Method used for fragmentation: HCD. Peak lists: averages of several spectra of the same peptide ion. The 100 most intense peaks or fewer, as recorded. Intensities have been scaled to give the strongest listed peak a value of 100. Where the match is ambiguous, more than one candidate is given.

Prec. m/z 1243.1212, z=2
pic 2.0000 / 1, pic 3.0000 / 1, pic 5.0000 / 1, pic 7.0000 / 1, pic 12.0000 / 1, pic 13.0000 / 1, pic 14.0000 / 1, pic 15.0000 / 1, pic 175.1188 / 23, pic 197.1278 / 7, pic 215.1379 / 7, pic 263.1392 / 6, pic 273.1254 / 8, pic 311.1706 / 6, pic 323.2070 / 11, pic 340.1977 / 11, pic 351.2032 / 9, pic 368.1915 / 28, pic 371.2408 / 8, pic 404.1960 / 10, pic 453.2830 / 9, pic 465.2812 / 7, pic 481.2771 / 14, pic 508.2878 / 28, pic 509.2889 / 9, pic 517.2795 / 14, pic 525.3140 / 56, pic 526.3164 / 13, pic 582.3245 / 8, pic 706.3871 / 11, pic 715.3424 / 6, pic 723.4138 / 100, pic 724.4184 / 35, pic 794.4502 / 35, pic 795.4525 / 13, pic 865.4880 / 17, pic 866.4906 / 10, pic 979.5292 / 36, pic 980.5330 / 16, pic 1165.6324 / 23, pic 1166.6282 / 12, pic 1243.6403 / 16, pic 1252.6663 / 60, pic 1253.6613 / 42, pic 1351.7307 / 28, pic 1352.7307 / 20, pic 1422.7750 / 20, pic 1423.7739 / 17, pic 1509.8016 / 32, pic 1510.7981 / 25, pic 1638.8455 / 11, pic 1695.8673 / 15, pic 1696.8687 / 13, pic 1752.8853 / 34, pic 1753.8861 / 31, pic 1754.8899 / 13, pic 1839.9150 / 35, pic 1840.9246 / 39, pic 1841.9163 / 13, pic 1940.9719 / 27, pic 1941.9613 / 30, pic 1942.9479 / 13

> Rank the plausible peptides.
LGM(ox)GGLTSGGESAVSSVNAAPTPGPVR
Est. probability: 99%
Other possibilities: none found

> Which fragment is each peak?
175.1188 y1, 197.1278 PV internal, 215.1379 LT internal, 311.1706 b4-CH4SO, 351.2032 PGPV internal, 368.1915 b5-CH4SO, 371.2408 y3, 481.2771 b6-CH4SO, 508.2878 y5-NH3, 509.2889 y5-NH3 isotope, 525.3140 y5, 526.3164 y5 isotope, 582.3245 b7-CH4SO, 706.3871 y7-NH3, 715.3424 b8-H2O, 723.4138 y7, 724.4184 y7 isotope, 794.4502 y8, 795.4525 y8 isotope, 865.4880 y9, 866.4906 y9 isotope, 979.5292 y10, 980.5330 y10 isotope, 1165.6324 y12, 1166.6282 y12 isotope, 1252.6663 y13, 1253.6613 y13 isotope, 1351.7307 y14, 1352.7307 y14 isotope, 1422.7750 y15, 1423.7739 y15 isotope, 1509.8016 y16, 1510.7981 y16 isotope, 1638.8455 y17, 1695.8673 y18, 1696.8687 y18 isotope, 1752.8853 y19, 1753.8861 y19 isotope, 1754.8899 y19 2nd isotope, 1839.9150 y20, 1840.9246 y20 isotope, 1841.9163 y20 2nd isotope, 1940.9719 y21, 1941.9613 y21 isotope, 1942.9479 y21 2nd isotope

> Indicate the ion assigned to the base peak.
The peak at m/z 723.4138 belongs to y7, i.e. the last 7 residues (PTPGPVR), charge 1+.